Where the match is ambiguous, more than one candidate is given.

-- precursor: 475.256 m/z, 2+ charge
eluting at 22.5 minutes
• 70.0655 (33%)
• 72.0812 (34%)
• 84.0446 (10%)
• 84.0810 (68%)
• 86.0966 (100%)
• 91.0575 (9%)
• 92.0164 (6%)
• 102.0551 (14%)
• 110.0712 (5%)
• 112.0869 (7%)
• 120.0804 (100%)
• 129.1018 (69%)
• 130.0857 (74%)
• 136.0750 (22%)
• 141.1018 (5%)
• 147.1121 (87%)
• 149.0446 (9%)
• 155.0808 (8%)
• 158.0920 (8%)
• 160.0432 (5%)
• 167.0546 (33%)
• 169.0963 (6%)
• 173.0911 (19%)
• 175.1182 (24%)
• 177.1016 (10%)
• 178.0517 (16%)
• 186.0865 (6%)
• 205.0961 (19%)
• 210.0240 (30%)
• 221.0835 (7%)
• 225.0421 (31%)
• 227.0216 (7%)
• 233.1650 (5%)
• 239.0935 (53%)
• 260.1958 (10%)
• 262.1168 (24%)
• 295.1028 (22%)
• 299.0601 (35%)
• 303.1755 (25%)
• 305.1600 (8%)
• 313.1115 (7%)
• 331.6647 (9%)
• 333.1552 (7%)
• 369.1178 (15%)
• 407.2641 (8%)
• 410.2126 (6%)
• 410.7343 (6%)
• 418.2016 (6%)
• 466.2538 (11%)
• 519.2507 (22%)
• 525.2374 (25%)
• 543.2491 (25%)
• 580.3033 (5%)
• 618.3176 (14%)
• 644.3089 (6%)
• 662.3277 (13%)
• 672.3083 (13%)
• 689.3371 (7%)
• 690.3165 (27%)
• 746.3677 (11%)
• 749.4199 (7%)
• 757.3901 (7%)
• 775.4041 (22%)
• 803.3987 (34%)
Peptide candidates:
- EAARDFLK	very high
Modifications: none; Formula: C42H68N12O13; Backbone bonds with an ion: 5 of 7; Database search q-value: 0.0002; Order taken from the database: A3-D5
Ions assigned:
- immonium E-H2O, 84.0446
- immonium K-NH3, 84.0810
- immonium L/I, 86.0966
- a1, 102.0551
- immonium R-NH3, 112.0869
- immonium F, 120.0804
- y1-H2O, 129.1018
- y1-NH3, 130.0857
- y1, 147.1121
- a2, 173.0911
- y2, 260.1958
- y3, 407.2641
- b4-H2O, 410.2126
- y7^2+, 410.7343
- p-H2O^2+, 466.2538
- b5-H2O, 525.2374
- b5, 543.2491
- b6-H2O, 672.3083
- b6, 690.3165
- y6, 749.4199
- a7, 775.4041
- b7, 803.3987
Probably mixed in: FGGAVTDAGR, 2+, precursor 475.74. Ions: y1 175.1182, b2 205.0961, b3 262.1168, y3 303.1755, b4 333.1552, y4 418.2016, y5 519.2507, y6 618.3176

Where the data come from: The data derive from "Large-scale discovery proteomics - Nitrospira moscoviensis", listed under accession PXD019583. The material is from Nitrospira moscoviensis. Conditions of this sample: run type: fraction series; strain: M-1; genome: NZ_CP011801.1; material: cells; medium: NOB mineral salts medium with nitrite; setting: membrane bioreactor, steady state; extract: soluble protein fraction, high pH reversed-phase fractionated; fraction: high pH fraction 2. Enzymatic digestion was performed using trypsin. Measured on Q Exactive.